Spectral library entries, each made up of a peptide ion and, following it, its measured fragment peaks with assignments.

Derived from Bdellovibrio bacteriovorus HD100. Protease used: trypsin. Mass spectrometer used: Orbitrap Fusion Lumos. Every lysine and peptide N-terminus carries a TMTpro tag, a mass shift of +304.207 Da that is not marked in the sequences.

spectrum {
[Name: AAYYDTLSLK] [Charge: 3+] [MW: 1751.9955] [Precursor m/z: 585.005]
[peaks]
(136.0755, 252) "Y immonium"
(217.0816, 29) "internal-DT"
(226.8141, 157)
(226.8302, 149)
(228.1345, 19)
(230.1702, 81)
(233.1801, 28)
(279.0971, 91) "internal-YD"
(284.1601, 57)
(305.2136, 131) "cleaved tag"
(309.2017, 21)
(348.2556, 21) "a1"
(362.1343, 76)
(376.2514, 144) "b1"
(388.2877, 50)
(391.3054, 25)
(418.3011, 29)
(419.2997, 57)
(433.2732, 118)
(447.2880, 330) "b2"
(451.3193, 999) "y1"
(486.7453, 27)
(490.3246, 33)
(518.3616, 52)
(529.2885, 42)
(546.3566, 210)
(550.3871, 61)
(564.4030, 248) "y2"
(582.3587, 95) "a3"
(610.3510, 659) "b3"
(617.3936, 348)
(633.4269, 29) "y3-H2O"
(637.3315, 23)
(651.4355, 434) "y3"
(682.4258, 60)
(730.3951, 16)
(730.4788, 64)
(745.4197, 41) "a4"
(764.5201, 36) "y4"
(773.4144, 154) "b4"
(872.8096, 18)
(888.4412, 314) "b5"
(945.4654, 25)
(961.4971, 24) "a6"
(971.4765, 141) "b6-H2O"
(989.4875, 98) "b6"
(1218.2550, 21)
(1513.2433, 19)
(1649.6075, 20)
(1722.8669, 23)
}
Estimated probability: 0.99

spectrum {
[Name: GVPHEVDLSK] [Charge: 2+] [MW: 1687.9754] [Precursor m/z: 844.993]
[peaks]
(206.6347, 54)
(221.4936, 57)
(223.9929, 61)
(226.8172, 999)
(226.8331, 185)
(230.1704, 134)
(250.8225, 52)
(259.9540, 58)
(267.5659, 54)
(301.3011, 58)
(305.2136, 66) "cleaved tag"
(326.6645, 54)
(362.2350, 315) "b1"
(433.3093, 315) "a2"
(451.3192, 206) "y1"
(461.3035, 700) "b2"
(475.2535, 58)
(537.5785, 58)
(538.3495, 126) "y2"
(565.6247, 61)
(566.3132, 64) "y7++"
(578.2557, 71) "internal-PHEVD"
(614.8439, 140) "y8++"
(651.4354, 228) "y3"
(695.4128, 89) "b4"
(706.3843, 318)
(707.3885, 390)
(712.2932, 60)
(744.8489, 55)
(745.3068, 90)
(766.4586, 180) "y4"
(824.4576, 103) "b5"
(836.4805, 65) "parent-NH3++"
(865.5263, 160) "y5"
(981.5869, 127)
(982.5829, 142)
(994.5681, 127) "y6"
(999.5237, 64)
(1038.5518, 185) "b7"
(1228.6864, 510) "y8"
(1510.8093, 79)
(1526.8367, 94)
(1527.8362, 334)
(1531.8533, 416)
(1533.8630, 395)
}
Estimated probability: 0.99

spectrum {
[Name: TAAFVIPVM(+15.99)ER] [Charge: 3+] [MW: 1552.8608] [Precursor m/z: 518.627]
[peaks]
(120.0803, 157) "F immonium"
(149.0449, 93)
(167.0551, 154)
(221.0844, 53)
(225.0425, 41)
(226.8117, 140)
(226.8278, 352)
(227.0222, 35)
(239.0943, 146)
(281.0511, 155)
(292.1642, 48) "y5-CH4SO++"
(299.0611, 999)
(305.2148, 79) "cleaved tag"
(324.1626, 94) "y5++"
(344.9755, 247)
(345.1653, 31)
(351.0608, 29)
(355.0708, 66)
(359.0273, 276)
(376.2506, 34)
(388.2881, 41)
(390.3023, 33)
(404.2814, 47)
(406.2630, 65) "b1"
(415.0367, 211)
(418.2986, 93)
(434.2559, 110)
(451.3195, 259)
(477.2979, 120) "b2"
(486.2650, 41) "y4-CH4SO"
(547.3375, 101)
(548.3358, 528) "b3"
(550.2651, 43) "y4"
(564.4040, 44)
(566.2894, 39) "y10-NH3++"
(583.3184, 610) "y5-CH4SO"
(601.3633, 35)
(604.3651, 56)
(620.3154, 49)
(630.3796, 66)
(647.3154, 349) "y5"
(660.4227, 82)
(667.4073, 73) "a4"
(695.4025, 500) "b4"
(717.4478, 42)
(745.4089, 32)
(745.4835, 49)
(760.4053, 57) "y6"
(760.4965, 34)
(766.4753, 70) "a5"
(783.3741, 44)
(794.4719, 222) "b5"
(822.5600, 28)
(833.4763, 41)
(938.9252, 31)
}
Estimated probability: 0.99